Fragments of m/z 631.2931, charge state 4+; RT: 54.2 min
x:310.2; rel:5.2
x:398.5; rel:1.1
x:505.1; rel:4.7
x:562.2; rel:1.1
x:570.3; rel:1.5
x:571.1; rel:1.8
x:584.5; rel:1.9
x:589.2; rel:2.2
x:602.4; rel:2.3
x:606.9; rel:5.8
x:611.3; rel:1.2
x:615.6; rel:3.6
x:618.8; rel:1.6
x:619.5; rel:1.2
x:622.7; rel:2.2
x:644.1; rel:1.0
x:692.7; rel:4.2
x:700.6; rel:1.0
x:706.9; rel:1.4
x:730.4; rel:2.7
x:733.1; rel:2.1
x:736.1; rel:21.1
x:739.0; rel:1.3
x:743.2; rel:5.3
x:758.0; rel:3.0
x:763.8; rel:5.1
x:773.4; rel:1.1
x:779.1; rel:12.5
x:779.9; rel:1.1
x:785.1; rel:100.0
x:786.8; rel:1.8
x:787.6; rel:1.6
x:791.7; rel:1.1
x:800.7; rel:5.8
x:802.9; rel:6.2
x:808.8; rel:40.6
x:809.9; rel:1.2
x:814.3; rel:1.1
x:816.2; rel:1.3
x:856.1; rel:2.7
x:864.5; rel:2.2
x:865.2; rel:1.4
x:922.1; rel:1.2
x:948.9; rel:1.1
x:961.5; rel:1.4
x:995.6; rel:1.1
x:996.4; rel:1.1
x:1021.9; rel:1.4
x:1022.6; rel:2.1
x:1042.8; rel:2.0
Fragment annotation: 310.2 [y2] | 602.4 [y4] | 730.4 [y5] | 692.7 [y10(2+)] | 800.7 [y12(2+)] | 864.5 [y13(2+)] | 736.1 [y17(3+)] | 785.1 [y18(3+)] | 808.8 [y19(3+)] | 758.0 [b13(2+)] | 1042.8 [b17(2+)] | 779.1 [y18-H2O(3+) or y18-NH3(3+)]
Top candidate: VAM(ox)SKFDQDTFIDYDKYEYK, 0.99
Modifications: oxidation on M3; Elemental formula: C115H164N24O38S; Error: +2.9 ppm; Bond coverage: 11 of 19; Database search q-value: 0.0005; Observed mass: 2521.143 Da

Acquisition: Sample: Magallana gigas. Experimental condition: material: gill mitochondria. Peptides were produced with trypsin as the protease. MS/MS fragmentation: CID. MS2 resolution: low (0.5 m/z tolerance).